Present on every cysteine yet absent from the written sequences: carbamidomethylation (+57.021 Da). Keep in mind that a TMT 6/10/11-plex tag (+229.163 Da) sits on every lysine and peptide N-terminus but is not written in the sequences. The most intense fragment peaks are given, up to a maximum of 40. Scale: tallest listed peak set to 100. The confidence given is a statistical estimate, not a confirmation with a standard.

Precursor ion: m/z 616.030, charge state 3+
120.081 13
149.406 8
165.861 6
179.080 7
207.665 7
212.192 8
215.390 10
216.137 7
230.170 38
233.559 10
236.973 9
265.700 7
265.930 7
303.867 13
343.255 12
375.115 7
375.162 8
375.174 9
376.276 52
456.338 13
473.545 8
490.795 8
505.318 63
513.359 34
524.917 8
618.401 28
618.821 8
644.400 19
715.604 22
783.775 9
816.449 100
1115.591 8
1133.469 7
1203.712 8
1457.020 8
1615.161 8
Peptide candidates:
#1 LLGMGDIEGLIEK - 0.99
Modified residues: only the fixed ones | Elemental formula: C77[13C]8H146N16[15N]2O24S | Theoretical neutral mass: 1845.0687 Da | Matched intensity: 61% | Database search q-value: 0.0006 | Measured neutral mass: 1845.068 Da | Order taken from the database: G5-D6, I7-G9
What each peak is: 376.276 (y1), 505.318 (y2), 618.401 (y3), 343.255 (b1), 456.338 (b2), 513.359 (b3), 644.400 (b4), 816.449 (b6), 1115.591 (b9), 230.170 (tag ion)

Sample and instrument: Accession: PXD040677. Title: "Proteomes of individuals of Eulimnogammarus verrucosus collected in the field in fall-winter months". Sample conditions: organism: Eulimnogammarus verrucosus; material: whole body; setting: lake littoral, field collected. Protease: trypsin. What were the spectra measured on? Q Exactive HF. The software merged each recognised isotope cluster into one peak at charge 1.